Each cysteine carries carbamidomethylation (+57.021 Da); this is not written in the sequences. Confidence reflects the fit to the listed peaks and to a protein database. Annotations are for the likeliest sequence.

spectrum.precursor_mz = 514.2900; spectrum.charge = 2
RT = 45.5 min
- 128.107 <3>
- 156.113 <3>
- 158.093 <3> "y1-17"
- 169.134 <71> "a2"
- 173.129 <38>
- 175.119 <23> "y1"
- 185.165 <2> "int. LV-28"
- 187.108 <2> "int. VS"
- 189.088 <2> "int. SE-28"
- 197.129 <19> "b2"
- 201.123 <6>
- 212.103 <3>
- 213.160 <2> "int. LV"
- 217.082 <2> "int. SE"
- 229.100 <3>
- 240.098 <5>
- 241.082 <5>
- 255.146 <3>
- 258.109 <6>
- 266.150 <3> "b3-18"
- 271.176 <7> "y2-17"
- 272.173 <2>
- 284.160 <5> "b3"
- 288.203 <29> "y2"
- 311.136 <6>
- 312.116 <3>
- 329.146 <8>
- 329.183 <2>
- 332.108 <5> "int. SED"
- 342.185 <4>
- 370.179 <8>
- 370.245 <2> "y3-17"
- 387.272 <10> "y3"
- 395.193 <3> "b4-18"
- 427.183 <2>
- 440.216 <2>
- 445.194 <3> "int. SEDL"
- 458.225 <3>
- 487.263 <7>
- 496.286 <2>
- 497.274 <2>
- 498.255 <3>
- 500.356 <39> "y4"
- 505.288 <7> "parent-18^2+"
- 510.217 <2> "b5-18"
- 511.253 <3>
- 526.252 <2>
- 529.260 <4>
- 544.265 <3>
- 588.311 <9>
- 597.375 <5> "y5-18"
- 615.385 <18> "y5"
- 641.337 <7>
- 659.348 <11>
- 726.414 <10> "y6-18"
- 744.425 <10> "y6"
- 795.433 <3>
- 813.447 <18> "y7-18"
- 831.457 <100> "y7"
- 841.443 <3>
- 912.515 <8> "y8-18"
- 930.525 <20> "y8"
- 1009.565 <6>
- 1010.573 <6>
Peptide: PVSEDLVIR
Reliability: very high, 99%
Other candidates: nothing close
Calculated monoisotopic mass: 1026.5710 Da; Error: -5.4 ppm; Matched intensity: 70%; Source protein: Torsin-1A-interacting protein 1 (TOR1AIP1, Q5JTV8); Species: Homo sapiens; Order not shown by the fragments: none

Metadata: Organism of origin: Homo sapiens. Spectra were acquired by HCD fragmentation.